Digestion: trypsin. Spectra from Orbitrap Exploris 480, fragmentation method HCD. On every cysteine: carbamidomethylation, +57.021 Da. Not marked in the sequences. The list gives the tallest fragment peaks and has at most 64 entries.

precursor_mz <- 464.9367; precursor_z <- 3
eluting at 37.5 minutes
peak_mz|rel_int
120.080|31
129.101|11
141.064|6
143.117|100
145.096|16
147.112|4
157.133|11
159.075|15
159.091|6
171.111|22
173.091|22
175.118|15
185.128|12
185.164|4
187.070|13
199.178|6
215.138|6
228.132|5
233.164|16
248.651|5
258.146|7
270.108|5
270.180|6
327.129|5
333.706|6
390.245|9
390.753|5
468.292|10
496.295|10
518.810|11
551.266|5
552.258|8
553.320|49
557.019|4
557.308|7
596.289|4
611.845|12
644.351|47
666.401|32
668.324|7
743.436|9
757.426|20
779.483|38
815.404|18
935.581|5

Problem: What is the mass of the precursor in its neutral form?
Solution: Evaluating 3 × (m/z − 1.00728) gives 1391.788 Da.

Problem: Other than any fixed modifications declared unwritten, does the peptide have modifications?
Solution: No, none to report.

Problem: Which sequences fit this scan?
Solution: GLGETGVLLGHALR
P(correct): 99%

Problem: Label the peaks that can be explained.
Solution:
internal TG-H2O 141.064
a2 143.117
internal AL-CO 157.133
internal TG 159.075
b2 171.111
y1 175.118
internal AL 185.128
internal GE 187.070
b3 228.132
y4(2+) 248.651
internal GVL 270.180
y6(2+) 333.706
y7(2+) 390.245
y9(2+) 468.292
y4 496.295
y10(2+) 518.810
y5 553.320
y12(2+) 611.845
y6 666.401
y7 779.483
y9 935.581

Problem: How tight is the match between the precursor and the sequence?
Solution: Theory gives m/z 464.9368; the error is then -0.2 ppm.